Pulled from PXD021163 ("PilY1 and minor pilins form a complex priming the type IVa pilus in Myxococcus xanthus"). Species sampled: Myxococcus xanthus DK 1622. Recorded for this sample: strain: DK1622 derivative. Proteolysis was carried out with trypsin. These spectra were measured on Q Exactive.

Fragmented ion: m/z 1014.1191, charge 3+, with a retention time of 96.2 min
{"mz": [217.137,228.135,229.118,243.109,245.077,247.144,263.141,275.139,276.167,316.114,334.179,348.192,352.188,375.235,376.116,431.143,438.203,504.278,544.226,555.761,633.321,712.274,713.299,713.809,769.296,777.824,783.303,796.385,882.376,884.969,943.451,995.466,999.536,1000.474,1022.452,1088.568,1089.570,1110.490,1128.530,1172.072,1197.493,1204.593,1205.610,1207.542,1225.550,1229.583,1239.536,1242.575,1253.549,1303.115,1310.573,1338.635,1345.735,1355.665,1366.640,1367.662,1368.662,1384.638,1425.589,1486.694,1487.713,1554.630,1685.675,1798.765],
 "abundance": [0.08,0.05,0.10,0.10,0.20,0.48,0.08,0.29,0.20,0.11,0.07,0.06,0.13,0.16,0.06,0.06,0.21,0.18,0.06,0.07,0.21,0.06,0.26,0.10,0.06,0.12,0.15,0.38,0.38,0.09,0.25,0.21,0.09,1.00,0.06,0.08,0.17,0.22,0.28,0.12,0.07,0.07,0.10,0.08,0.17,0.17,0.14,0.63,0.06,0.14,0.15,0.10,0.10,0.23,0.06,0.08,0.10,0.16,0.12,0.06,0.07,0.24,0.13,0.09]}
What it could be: {"LDAC[+57.0215]DHAVLDEADEMLNQGFYEEVTR": "99%"}
Modified residues: carbamidomethylation on C4 | Molecular formula: C128H194N34O48S2 | Intensity explained: 66% | Precursor neutral mass: 3039.335 Da | Order taken from the database: L1-D2, A3-H6, T25-R26
Fragment ions:
228.14: int LN
229.12: b2
243.11: int NQ
245.08: int DE
276.17: y2
316.11: int DEA
375.24: y3
376.12: int DEM
431.14: int DEAD
504.28: y4
555.76: y9-H2O²⁺
633.32: y5
712.27: b6
713.30: b13²⁺
777.82: b14²⁺
783.30: b7
796.39: y6
882.38: b8
943.45: y7
995.47: b9
1000.47: y8
1110.49: b10
1128.53: y9
1225.55: y10-NH3
1239.54: b11
1242.58: y10
1310.57: b12
1338.64: y11-NH3
1355.67: y11
1425.59: b13
1486.69: y12
1554.63: b14
1685.68: b15
1798.77: b16